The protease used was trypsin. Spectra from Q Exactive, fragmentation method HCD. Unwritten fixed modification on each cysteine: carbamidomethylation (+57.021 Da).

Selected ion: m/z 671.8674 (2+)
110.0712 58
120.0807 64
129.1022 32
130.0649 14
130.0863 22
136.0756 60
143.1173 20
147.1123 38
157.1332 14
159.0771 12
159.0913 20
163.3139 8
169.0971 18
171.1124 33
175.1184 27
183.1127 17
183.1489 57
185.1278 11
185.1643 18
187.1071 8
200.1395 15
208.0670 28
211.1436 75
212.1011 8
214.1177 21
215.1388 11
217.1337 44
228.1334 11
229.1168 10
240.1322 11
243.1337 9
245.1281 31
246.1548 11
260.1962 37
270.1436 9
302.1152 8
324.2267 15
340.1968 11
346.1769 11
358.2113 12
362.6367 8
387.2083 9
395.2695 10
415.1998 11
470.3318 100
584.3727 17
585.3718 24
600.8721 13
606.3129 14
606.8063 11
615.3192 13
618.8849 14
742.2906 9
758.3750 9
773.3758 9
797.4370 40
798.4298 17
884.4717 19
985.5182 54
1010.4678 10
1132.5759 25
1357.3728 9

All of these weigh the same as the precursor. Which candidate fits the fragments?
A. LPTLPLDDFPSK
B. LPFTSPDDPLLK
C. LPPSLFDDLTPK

Best fit: B
Matched b and y fragment ions: 4 for A, 11 for B and 4 for C.

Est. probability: 0.99
Fragment annotation: 470.3318 (y4), 211.1436 (b2), 120.0807 (F immonium), 183.1489 (a2), 985.5182 (y9), 217.1337 (internal PF-CO), 797.4370 (y7), 147.1123 (y1), 260.1962 (y2), 129.1022 (y1-H2O), 245.1281 (internal PF), 1132.5759 (y10), 130.0863 (y1-NH3), 884.4717 (y8), 324.2267 (internal PLL), 606.3129 (y11-H2O(2+)), 615.3192 (y11(2+)), 358.2113 (b3), 606.8063 (y11-NH3(2+)), 346.1769 (internal PFT), 340.1968 (b3-H2O), 758.3750 (b7)